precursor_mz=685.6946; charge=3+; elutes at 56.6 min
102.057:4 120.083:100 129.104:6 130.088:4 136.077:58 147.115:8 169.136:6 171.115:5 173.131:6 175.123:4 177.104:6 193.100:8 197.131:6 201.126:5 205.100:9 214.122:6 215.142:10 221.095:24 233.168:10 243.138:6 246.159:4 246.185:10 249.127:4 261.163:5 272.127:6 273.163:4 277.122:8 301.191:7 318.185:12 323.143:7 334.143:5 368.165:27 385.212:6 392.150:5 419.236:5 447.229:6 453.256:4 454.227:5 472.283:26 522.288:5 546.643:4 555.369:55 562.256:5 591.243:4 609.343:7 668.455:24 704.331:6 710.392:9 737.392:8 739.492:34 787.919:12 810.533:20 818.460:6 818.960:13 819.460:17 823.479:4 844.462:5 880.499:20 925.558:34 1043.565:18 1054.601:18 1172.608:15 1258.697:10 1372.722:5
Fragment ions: y1 +K 147.115, y2 +V 246.185, y4 +PE 472.283, y5 +H 609.343, y6 +T 710.392, y7 +L 823.479, y8 +G 880.499, y9 +Y 1043.565, y9 2+ 522.288, y10 +E 1172.608, y12 +SI 1372.722, y13 2+ +T 737.392, y14 2+ +T 787.919, y15 2+ +L 844.462, b2 +YG 221.095, b3 +F 368.165, y1-H2O 129.104, y1-NH3 130.088, a2 193.100, int(SI-CO) 173.131, int(GF-CO) 177.104, int(LT-H2O) 197.131, int(SI) 201.126, int(GF) 205.100, int(LT) 215.142, int(FL-CO) 233.168, int(IE) 243.138, int(FL) 261.163, int(GFLT) 419.236, E immonium 102.057, F immonium 120.083, Y immonium 136.077
Best candidate: YGFLTTSIEYGLTHPEVK (99%)
PTMs: none
Molecular formula: C96H143N21O29
Precursor mass error: +12.6 ppm
Cleavages seen: 14 of 17
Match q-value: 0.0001
Precursor neutral mass: 2054.062 Da
Residues whose order the peaks leave open: Y1-G2, S7-I8, P15-E16
Likely interfering peptide: IGFEDAALPVIAR (2+, m/z 686.40): b2 171.115, y2 246.159, b3 318.185, b4 447.229, y5 555.369, b5 562.256, y6 668.455, b7 704.331, y7 739.492, y8 810.533, y9 925.558, y10 1054.601, y12 1258.697

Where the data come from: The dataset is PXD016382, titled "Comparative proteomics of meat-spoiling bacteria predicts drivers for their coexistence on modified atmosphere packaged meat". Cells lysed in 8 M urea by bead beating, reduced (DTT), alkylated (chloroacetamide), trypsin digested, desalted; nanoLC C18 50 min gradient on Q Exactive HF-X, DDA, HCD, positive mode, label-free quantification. Digested with trypsin. Spectra were acquired by HCD fragmentation; the instrument was Q Exactive HF-X.